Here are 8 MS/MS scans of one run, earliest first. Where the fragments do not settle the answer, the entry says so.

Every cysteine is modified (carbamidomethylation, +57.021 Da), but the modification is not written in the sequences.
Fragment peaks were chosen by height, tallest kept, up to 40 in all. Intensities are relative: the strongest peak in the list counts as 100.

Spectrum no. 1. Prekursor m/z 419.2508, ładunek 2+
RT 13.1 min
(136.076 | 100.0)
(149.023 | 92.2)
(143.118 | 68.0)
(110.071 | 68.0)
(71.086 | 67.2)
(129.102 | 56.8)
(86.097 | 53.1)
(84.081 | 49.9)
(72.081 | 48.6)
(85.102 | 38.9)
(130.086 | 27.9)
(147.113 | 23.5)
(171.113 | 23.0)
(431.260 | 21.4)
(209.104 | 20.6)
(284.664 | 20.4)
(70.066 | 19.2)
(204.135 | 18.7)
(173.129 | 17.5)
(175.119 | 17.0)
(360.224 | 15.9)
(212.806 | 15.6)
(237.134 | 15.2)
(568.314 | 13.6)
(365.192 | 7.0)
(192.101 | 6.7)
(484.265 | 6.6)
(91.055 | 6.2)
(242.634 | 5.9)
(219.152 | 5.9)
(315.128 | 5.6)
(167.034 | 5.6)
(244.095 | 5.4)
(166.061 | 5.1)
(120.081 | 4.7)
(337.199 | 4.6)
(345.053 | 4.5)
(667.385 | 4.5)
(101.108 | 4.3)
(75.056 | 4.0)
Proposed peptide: GIVHAGVGK - 0.99
Elemental formula: C37H64N12O10 | Error: +0.3 ppm
Peak annotations:
y1 147.113
y2 204.135
y4 360.224
y5 431.260
y6 568.314
y6++ 284.664
y7 667.385
b2 171.113
y1-H2O 129.102
y1-NH3 130.086
a2 143.118
int. HA 209.104
int. VH 237.134
int. VHAG 365.192
imm(V) 72.081
imm(K-NH3) 84.081
imm(L/I) 86.097
imm(K) 101.108
imm(H) 110.071

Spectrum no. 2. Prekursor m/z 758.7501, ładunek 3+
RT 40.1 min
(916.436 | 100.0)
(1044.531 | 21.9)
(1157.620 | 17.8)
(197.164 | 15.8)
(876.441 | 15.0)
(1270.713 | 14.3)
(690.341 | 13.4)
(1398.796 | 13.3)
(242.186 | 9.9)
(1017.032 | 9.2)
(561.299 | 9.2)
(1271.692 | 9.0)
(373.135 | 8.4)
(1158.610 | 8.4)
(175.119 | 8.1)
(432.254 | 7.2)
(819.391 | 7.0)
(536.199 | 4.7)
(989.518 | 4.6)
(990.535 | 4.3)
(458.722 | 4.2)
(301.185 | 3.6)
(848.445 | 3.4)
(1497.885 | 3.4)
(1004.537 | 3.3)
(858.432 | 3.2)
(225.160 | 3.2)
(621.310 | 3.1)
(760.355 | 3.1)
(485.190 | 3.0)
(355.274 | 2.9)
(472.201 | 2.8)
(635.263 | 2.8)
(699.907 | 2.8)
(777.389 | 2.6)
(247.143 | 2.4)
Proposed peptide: unidentified

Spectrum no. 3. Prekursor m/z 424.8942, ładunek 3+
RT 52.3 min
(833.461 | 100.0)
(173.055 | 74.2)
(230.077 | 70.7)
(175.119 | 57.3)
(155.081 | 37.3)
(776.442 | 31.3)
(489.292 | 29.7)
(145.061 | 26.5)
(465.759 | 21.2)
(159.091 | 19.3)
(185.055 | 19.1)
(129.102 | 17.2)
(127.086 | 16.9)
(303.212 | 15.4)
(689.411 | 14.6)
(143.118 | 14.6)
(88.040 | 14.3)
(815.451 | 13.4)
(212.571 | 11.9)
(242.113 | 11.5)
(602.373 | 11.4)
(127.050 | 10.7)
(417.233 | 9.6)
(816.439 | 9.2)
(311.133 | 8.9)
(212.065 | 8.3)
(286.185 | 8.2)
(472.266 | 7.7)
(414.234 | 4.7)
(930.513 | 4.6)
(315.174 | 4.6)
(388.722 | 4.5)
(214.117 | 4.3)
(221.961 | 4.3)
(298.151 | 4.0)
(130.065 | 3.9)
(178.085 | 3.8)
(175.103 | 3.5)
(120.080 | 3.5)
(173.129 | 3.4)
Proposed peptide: unidentified

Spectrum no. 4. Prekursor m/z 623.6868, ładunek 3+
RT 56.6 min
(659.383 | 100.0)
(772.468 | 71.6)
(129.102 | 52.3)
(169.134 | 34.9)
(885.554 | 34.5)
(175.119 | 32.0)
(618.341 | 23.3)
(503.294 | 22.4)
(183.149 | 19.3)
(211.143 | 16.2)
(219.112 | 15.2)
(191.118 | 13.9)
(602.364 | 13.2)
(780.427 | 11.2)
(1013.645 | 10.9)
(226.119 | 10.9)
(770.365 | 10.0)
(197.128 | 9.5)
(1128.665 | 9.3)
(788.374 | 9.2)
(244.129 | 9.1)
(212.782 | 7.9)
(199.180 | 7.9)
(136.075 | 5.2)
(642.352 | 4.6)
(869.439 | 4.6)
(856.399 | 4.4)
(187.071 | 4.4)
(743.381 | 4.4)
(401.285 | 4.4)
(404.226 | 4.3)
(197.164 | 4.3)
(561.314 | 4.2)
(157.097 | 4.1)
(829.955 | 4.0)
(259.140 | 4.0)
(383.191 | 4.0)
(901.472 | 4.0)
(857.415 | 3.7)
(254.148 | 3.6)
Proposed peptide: no confident match

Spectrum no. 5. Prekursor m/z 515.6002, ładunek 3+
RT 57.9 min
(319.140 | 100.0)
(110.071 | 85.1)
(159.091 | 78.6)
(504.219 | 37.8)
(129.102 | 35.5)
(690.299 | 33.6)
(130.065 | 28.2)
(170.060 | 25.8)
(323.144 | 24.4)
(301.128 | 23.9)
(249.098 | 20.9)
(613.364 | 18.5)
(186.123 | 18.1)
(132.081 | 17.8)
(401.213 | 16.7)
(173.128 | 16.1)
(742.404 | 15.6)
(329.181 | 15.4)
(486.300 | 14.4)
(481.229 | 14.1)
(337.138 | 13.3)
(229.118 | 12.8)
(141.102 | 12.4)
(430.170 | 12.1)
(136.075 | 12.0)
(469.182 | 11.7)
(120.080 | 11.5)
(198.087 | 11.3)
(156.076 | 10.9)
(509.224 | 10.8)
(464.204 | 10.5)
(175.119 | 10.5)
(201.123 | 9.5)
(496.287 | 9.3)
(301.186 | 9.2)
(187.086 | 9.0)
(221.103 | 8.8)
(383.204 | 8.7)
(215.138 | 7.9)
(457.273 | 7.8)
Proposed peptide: GKGSAIVEIWGQH[Oxidation]F - 0.75; else something else - 0.25
Peak annotations:
y2 319.140
y4 504.219
y5 690.299
b2 186.123
b5 401.213
b7 613.364
b8 742.404
y2-H2O 301.128
y3-NH3 430.170
y5-NH3++ 337.138
b5-H2O 383.204
b6-H2O 496.287
int. VE-CO 201.123
int. VE 229.118
int. GSAI 329.181
imm(H) 110.071
imm(F) 120.080
imm(W) 159.091

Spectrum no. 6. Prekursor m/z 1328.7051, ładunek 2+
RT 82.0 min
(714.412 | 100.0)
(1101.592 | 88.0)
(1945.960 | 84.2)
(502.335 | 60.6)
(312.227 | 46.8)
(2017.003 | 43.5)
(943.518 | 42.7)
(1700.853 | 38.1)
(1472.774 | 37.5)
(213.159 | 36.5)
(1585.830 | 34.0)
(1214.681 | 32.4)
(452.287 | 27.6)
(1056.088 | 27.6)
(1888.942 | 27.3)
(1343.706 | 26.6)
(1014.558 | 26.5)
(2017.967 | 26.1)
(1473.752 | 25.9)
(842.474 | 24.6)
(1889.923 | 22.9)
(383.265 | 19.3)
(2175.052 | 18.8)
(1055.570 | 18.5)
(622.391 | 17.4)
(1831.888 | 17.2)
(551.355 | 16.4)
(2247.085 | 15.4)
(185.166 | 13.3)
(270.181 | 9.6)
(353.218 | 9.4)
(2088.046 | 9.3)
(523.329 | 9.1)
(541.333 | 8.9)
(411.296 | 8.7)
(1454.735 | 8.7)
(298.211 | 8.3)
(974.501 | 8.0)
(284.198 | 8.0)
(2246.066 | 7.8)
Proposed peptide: none found

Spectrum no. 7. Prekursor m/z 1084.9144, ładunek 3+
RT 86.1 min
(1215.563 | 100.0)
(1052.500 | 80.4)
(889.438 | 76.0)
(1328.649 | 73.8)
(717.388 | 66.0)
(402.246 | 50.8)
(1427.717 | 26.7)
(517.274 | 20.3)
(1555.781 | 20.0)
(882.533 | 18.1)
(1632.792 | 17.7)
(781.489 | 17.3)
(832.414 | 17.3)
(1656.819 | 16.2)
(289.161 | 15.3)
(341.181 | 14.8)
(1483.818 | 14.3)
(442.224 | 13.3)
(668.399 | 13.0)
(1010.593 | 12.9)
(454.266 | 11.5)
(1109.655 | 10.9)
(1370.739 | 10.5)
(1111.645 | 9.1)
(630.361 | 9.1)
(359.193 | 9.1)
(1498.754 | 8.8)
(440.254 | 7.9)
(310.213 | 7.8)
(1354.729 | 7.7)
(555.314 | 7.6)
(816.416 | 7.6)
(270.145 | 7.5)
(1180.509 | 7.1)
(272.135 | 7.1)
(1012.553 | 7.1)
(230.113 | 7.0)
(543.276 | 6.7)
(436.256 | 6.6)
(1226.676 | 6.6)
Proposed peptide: ASVVPTTLIVTRPDGVEQSRTVMNNQGLGGR - 0.20; else MPLPNRAPRCPPPDGLISSAE[Methyl]NLPGLEVLK - 0.10; else MPLPNRAPRCPPPDGLISSAENLPGLE[Methyl]VLK - 0.10; else MPLPNRAPRCPPPD[Methyl]GLISSAENLPGLEVLK - 0.05; else something else - 0.55
Peak annotations for the leading candidate:
y3 289.161
y4 402.246
b5 454.266
b6 555.314
b9 882.533
b13++ 668.399
y3-NH3 272.135
b5-H2O 436.256

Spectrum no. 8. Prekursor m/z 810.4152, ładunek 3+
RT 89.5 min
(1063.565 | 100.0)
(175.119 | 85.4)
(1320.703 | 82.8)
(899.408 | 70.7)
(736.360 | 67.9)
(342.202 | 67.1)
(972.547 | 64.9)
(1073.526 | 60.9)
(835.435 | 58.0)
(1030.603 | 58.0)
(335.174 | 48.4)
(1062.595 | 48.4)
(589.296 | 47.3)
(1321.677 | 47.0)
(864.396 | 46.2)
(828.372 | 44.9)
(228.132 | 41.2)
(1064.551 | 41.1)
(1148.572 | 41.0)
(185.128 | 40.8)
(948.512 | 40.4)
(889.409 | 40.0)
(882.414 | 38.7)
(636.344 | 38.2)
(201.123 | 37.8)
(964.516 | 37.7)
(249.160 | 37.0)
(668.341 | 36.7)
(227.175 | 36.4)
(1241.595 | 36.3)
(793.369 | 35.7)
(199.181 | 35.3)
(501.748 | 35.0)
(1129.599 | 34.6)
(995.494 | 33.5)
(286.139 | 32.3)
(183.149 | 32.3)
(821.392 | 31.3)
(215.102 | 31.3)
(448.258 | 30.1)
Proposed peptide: LAGADSNPYLALAASLACGYLGMK with an M+2 precursor - 0.90
Elemental formula: C107H171N27O33S2 | Protein match: Glutamate--putrescine ligase (HYPDE_31523, N0B399)
Peak annotations:
y3 335.174
y4 448.258
y6 668.341
y7 828.372
y8 899.408
y12 1241.595
b2 185.128
b9 889.409
b11 1073.526

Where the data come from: The sample was prepared from Hyphomicrobium sp. MC8b. Differential label-free shotgun proteomics of the unsequenced dichloromethane-degrading bacterium Hyphomicrobium sp. MC8b grown with dichloromethane or methanol as sole carbon source (five biological replicates each in the study), searched against a pan-proteome database of 13 Hyphomicrobium genomes. The aim was to identify proteins needed for dichloromethane degradation, notably the DcmA dehalogenase. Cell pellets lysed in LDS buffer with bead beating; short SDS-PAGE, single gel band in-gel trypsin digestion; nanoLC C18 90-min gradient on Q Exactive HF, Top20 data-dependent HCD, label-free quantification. The sample: strain: MC8b; material: cells; medium: mineral minimal medium; time: exponential phase; genome: PRJEB40967. The digesting enzyme was trypsin. Instrument of acquisition: Q Exactive HF.